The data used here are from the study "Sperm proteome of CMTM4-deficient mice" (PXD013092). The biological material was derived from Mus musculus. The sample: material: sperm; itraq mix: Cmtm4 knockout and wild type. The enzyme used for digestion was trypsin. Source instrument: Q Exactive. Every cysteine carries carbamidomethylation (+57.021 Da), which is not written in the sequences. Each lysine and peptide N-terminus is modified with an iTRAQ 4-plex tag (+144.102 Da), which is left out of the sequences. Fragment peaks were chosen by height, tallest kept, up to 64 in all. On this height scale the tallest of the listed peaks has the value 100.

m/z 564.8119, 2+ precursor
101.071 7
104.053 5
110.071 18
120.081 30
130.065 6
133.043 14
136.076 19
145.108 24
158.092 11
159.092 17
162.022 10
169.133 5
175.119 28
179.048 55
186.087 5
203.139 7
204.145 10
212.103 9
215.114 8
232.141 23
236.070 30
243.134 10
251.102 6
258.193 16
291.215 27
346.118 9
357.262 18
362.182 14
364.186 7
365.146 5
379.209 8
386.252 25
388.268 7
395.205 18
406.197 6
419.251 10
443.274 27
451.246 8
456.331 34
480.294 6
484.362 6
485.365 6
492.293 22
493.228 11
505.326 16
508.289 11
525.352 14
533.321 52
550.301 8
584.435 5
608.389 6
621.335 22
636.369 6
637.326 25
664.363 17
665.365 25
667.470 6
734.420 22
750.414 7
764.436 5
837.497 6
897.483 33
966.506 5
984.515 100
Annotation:
175.119	y1
379.209	y3
492.293	y4
621.335	y5
734.420	y6
232.141	b1
395.205	b2
508.289	b3
637.326	b4
750.414	b5
897.483	b6
158.092	y1-NH3
215.114	y2-NH3
362.182	y3-NH3
204.145	a1
480.294	a3
406.197	internal-YIE
120.081	imm(F)
136.076	imm(Y)
145.108	tag ion
Rank 1: SYIEIFGR
Confidence: 99%
Mods: only the fixed ones; Chemical formula: C50[13C]3H81N12[15N]O14; Precursor mass error: -0.4 ppm; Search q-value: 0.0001; Protein match: E3 ubiquitin-protein ligase UBR4 (Ubr4, A2AN08); Neutral mass: 1127.609 Da; Cleavage: one end was not made by the enzyme; Residues the ladder does not order: none